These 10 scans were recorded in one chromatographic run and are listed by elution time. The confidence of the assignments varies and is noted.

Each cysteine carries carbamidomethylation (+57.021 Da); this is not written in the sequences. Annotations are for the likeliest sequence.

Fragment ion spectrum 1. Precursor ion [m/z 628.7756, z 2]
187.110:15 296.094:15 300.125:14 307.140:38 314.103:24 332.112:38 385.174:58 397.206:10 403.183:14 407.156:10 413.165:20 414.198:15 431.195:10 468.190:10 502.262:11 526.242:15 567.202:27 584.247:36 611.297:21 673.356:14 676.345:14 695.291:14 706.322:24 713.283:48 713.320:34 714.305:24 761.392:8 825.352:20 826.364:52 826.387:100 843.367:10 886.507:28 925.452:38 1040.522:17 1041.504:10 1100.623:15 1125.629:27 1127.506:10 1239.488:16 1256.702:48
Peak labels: 307.140 -> y2, 314.103 -> b3-H2O, 332.112 -> b3, 407.156 -> internal ENY, 413.165 -> b4-H2O, 526.242 -> b5-H2O, 584.247 -> y4, 695.291 -> y5-H2O, 713.283 -> y5, 826.387 -> y6, 925.452 -> y7, 1127.506 -> y9
Shortlist:
#1 ESDVLENYCK - 0.99
Formula: C52H81N13O21S | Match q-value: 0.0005 | Residues the ladder does not order: S2-D3, N7-Y8, C9-K10

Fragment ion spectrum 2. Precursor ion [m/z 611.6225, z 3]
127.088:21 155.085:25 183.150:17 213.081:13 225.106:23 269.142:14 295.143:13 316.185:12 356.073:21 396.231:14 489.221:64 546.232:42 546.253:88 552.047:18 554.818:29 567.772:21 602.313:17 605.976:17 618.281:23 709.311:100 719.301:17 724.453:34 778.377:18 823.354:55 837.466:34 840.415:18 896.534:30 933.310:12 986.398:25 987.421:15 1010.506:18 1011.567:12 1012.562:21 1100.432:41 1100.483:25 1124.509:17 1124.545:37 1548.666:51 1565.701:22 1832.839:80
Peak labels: 127.088 -> a2, 396.231 -> b4, 489.221 -> y4, 546.253 -> y5, 709.311 -> y6, 823.354 -> y7, 986.398 -> y8, 1010.506 -> b9, 1124.545 -> b10, 1548.666 -> y13-NH3, 1565.701 -> y13
Shortlist:
#1 GPIQISHNYNYGPCGR - 0.90
Formula: C79H117N25O24S | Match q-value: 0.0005 | Residues the ladder does not order: G1-I3, I5-N8, P13-R16

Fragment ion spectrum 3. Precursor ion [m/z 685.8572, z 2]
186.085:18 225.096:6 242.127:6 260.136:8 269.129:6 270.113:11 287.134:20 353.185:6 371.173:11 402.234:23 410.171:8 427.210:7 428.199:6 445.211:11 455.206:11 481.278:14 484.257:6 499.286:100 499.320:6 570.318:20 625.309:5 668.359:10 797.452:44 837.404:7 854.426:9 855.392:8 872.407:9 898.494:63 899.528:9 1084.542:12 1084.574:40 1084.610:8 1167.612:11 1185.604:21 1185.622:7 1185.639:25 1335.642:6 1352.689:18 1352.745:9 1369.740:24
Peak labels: 186.085 -> b2, 269.129 -> b3-H2O, 270.113 -> b3-NH3, 287.134 -> b3, 402.234 -> y4, 455.206 -> b4-H2O, 481.278 -> y5-H2O, 499.286 -> y5, 570.318 -> y6, 797.452 -> y8, 854.426 -> b8-H2O, 855.392 -> b8-NH3, 898.494 -> y9, 1084.574 -> y10, 1167.612 -> y11-H2O, 1185.622 -> y11
Shortlist:
#1 GQTWTINAPPGTK - 0.99
Formula: C61H95N17O19 | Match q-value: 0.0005 | Residues the ladder does not order: G1-Q2, I6-N7, P10-K13

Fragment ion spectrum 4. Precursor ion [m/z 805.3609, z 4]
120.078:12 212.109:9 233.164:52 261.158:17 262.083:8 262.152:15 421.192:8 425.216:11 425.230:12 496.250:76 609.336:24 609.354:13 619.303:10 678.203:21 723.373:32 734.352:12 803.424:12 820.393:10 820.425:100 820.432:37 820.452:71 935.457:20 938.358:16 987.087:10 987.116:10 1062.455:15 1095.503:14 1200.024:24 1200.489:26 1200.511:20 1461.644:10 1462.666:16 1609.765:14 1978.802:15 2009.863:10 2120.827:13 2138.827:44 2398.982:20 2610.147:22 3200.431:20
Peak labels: 120.078 -> immonium F, 233.164 -> a2, 261.158 -> b2, 262.083 -> internal CT, 262.152 -> y2, 421.192 -> b3, 425.216 -> y3, 496.250 -> y4, 609.336 -> y5, 723.373 -> y6, 820.432 -> y7, 935.457 -> y8, 938.358 -> b8, 1062.455 -> b18++, 1095.503 -> y9, 2009.863 -> b17, 2398.982 -> b20
Shortlist:
#1 FICEGESDPKRPNACTFNCDPNIAYSR - 0.90
Formula: C135H204N40O46S3 | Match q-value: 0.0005 | Residues the ladder does not order: F1-I2, E4-D8, P9-F17, S26-R27

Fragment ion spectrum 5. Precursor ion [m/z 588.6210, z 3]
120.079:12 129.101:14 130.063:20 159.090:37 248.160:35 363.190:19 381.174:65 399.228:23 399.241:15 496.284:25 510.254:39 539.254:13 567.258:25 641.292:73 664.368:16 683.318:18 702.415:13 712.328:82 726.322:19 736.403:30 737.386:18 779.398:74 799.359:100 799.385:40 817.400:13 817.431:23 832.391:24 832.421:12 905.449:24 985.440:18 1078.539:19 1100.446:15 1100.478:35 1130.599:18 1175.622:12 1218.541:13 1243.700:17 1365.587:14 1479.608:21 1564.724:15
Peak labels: 120.079 -> immonium F, 129.101 -> y1-H2O, 702.415 -> y6, 817.431 -> y7, 1078.539 -> y10
Shortlist:
#1 DAASNVGAGGFDIVDDIK - 0.60
#2 something else - 0.40

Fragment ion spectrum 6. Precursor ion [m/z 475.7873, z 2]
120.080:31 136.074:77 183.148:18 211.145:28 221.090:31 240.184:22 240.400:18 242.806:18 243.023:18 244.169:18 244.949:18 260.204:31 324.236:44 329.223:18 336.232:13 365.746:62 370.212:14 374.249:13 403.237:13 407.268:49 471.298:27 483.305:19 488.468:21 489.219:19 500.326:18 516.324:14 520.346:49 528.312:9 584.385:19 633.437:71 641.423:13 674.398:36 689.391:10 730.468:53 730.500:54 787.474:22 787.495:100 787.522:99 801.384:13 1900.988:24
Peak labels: 120.080 -> immonium F, 136.074 -> immonium Y, 183.148 -> internal PL-CO, 211.145 -> internal PL, 221.090 -> b2, 365.746 -> y6++, 407.268 -> y3, 471.298 -> internal PLIF, 520.346 -> y4, 633.437 -> y5, 730.500 -> y6, 787.495 -> y7
Shortlist:
#1 YGPLIFLK - 0.98
Formula: C49H75N9O10 | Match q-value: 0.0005 | Residues the ladder does not order: F6-K8

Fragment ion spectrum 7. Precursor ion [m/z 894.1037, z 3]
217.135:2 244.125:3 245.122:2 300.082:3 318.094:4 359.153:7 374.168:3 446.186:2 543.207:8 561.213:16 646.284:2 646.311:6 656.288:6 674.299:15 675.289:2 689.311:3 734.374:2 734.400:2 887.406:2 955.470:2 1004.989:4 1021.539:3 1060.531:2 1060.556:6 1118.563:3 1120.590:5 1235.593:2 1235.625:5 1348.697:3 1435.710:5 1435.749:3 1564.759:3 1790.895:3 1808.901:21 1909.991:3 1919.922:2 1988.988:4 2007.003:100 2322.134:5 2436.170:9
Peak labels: 244.125 -> b3, 300.082 -> internal DSD-H2O, 318.094 -> internal DSD, 359.153 -> b4, 374.168 -> internal PFE, 446.186 -> b5, 543.207 -> b6-H2O, 561.213 -> b6, 656.288 -> b7-H2O, 674.299 -> b7, 689.311 -> internal PFESLD, 734.374 -> y6, 955.470 -> y16++, 1021.539 -> y8, 1060.556 -> y18++, 1120.590 -> y9, 1235.625 -> y10, 1348.697 -> y11, 1435.749 -> y12, 1564.759 -> y13, 1790.895 -> y15-H2O, 1808.901 -> y15, 1988.988 -> y17-H2O, 2007.003 -> y17, 2322.134 -> y20
Shortlist:
#1 SGVDSDIPTPFESLDVMRPQFTNK - 0.99
Formula: C117H182N30O40S | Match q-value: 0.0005 | Residues the ladder does not order: S1-V3, P10-F11, M17-R18, P19-K24

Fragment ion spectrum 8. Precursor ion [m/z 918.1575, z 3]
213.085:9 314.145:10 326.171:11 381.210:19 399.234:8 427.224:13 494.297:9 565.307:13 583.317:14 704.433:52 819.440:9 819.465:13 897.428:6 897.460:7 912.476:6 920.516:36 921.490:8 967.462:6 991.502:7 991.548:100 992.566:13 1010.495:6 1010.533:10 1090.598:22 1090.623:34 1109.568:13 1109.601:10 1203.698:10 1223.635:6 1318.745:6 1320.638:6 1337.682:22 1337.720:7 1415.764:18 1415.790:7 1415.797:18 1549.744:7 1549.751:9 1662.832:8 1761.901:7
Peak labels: 213.085 -> internal PD, 314.145 -> b4, 326.171 -> internal PDL, 381.210 -> y3, 399.234 -> a5, 427.224 -> b5, 494.297 -> y4, 565.307 -> b7-H2O, 583.317 -> b7, 704.433 -> y6, 819.465 -> y7, 897.428 -> b10, 912.476 -> prec-NH3+++, 920.516 -> y8, 991.548 -> y9, 1010.533 -> b11, 1090.623 -> y10, 1109.601 -> b12, 1203.698 -> y11, 1223.635 -> b13, 1318.745 -> y12, 1320.638 -> b14-NH3, 1337.682 -> b14, 1415.790 -> y13, 1549.751 -> b16, 1662.832 -> b17, 1761.901 -> b18
Shortlist:
#1 AGQGIGVGQELVNNPDLVATDPIISFK - 0.99
Formula: C122H198N32O40 | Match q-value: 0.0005 | Residues the ladder does not order: A1-G4, G6-V7, G8-E10, P22-I23, S25-K27

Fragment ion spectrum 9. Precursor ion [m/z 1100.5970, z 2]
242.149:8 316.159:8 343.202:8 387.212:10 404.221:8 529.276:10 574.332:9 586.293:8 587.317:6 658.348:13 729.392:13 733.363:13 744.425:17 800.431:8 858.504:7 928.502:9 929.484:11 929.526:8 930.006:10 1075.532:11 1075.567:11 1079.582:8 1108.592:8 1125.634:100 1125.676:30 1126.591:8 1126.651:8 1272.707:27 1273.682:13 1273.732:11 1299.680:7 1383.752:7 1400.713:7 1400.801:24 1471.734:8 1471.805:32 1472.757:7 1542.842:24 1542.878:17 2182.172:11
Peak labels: 242.149 -> b3, 343.202 -> b4, 404.221 -> y4, 574.332 -> y6, 658.348 -> b7, 729.392 -> b8, 744.425 -> y8, 800.431 -> b9, 928.502 -> b10, 929.484 -> y19++, 1075.567 -> b11, 1108.592 -> y12-NH3, 1125.634 -> y12, 1272.707 -> y13, 1383.752 -> y14-NH3, 1471.805 -> y15, 1542.842 -> y16
Shortlist:
#1 AAVTPAFAAQFPGLNGLGLSAAR - 0.90
Formula: C100H158N28O28 | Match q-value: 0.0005 | Residues the ladder does not order: A1-V3, P5-F7, P12-N15, G16-L17, G18-L19, S20-R23

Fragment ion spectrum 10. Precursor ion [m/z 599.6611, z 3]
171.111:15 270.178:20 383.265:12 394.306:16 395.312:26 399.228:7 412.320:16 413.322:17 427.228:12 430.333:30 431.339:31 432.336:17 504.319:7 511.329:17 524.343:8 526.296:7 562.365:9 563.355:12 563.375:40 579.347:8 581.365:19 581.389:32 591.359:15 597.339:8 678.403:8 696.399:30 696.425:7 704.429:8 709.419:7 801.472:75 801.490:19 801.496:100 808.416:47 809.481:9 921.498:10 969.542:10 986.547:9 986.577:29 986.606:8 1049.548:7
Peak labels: 579.347 -> y5, 808.416 -> y8, 921.498 -> y9, 1049.548 -> y11
Shortlist:
#1 IISTFWGALGGDVYLGK - 0.90
Formula: C86H129N19O23 | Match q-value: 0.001 | Residues the ladder does not order: I1-W6, G7-A8, G10-D12, V13-K17

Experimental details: Proteolysis: trypsin. Note that the instrument was TripleTOF 5600.